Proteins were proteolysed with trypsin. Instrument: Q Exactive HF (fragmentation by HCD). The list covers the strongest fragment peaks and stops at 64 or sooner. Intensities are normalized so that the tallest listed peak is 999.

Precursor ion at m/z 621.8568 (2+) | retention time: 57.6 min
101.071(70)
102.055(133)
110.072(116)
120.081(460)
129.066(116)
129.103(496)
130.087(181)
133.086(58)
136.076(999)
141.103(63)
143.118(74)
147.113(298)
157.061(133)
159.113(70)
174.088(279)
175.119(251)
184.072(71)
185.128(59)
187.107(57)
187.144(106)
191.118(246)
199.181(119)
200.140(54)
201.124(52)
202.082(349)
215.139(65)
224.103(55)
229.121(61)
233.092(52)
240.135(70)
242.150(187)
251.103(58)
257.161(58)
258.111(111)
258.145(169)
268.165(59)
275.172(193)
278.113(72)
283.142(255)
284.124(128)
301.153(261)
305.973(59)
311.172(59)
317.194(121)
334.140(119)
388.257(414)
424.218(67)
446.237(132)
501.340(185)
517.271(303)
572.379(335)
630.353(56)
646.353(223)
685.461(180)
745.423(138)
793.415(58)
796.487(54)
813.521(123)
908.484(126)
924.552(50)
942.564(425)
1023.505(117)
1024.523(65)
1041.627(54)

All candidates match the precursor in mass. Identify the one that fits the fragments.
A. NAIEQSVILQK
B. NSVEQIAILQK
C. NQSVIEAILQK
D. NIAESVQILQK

Answer: B
The matched b and y ions number 4 for A, 11 for B, 5 for C and 4 for D.

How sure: 99%
Annotation: 101.071 [immonium Q], 102.055 [immonium E], 129.103 [y1-H2O+], 130.087 [y1-NH3+], 147.113 [y1+], 174.088 [a2+], 184.072 [b2-H2O+], 202.082 [b2+], 257.161 [y2-H2O+], 258.145 [y2-NH3+], 275.172 [y2+], 283.142 [b3-H2O+], 284.124 [b3-NH3+], 301.153 [b3+], 388.257 [y3+], 501.340 [y4+], 572.379 [y5+], 685.461 [y6+], 796.487 [y7-NH3+], 813.521 [y7+], 924.552 [y8-H2O+], 942.564 [y8+], 1041.627 [y9+]
Probably mixed in: AFDYVTQEIR (2+), giving 175.119 [y1+], 334.140 [b3+], 646.353 [y5+], 745.423 [y6+], 908.484 [y7+]